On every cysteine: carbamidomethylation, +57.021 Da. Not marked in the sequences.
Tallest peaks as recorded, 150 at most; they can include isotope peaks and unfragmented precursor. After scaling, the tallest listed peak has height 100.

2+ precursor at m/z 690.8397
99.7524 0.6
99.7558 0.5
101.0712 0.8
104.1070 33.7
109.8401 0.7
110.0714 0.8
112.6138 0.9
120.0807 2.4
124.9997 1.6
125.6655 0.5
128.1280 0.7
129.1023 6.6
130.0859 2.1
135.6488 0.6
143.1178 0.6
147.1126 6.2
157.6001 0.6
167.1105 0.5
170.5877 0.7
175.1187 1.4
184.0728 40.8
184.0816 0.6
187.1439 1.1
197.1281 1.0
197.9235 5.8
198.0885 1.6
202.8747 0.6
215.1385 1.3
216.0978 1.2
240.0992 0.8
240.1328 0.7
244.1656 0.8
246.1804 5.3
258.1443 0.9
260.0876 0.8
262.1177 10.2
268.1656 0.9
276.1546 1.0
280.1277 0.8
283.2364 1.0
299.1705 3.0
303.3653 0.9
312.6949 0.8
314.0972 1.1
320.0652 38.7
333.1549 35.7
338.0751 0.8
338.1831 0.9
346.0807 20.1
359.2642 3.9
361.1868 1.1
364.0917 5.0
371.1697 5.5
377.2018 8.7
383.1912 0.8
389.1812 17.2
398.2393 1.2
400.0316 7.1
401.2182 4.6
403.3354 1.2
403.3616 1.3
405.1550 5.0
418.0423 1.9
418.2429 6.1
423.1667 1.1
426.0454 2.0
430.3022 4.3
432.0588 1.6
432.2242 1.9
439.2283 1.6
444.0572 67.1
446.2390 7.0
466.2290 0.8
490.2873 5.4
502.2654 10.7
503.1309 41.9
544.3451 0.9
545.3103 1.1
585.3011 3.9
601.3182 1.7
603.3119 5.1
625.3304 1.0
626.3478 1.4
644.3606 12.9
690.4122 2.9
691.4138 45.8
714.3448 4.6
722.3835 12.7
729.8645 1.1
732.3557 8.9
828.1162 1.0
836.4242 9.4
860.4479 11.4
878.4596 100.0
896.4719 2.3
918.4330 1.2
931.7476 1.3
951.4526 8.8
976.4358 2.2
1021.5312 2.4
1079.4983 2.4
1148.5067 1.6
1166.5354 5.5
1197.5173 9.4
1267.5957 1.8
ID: LTSQDNPSVTYR
Confidence in the match: high
PTMs: none; Precursor error: -2.4 ppm; Explained intensity: 7%; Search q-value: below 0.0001; Taxon: Schistosoma mansoni; Observed mass: 1379.665 Da; Order not shown by the fragments: S8-V9
Peaks accounted for: 175.1187 [y1], 338.1831 [y2], 439.2283 [y3], 625.3304 [y5], 722.3835 [y6], 836.4242 [y7], 951.4526 [y8], 1079.4983 [y9], 1166.5354 [y10], 1267.5957 [y11], 215.1385 [b2], 197.1281 [b2-H2O], 187.1439 [a2], 101.0712 [imm Q]

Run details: This one is from Schistosoma mansoni. Experimental condition: material: esophageal fragment of adult worm; time: adult, 45 days after mouse infection. The protease here was trypsin. Run on Q Exactive HF.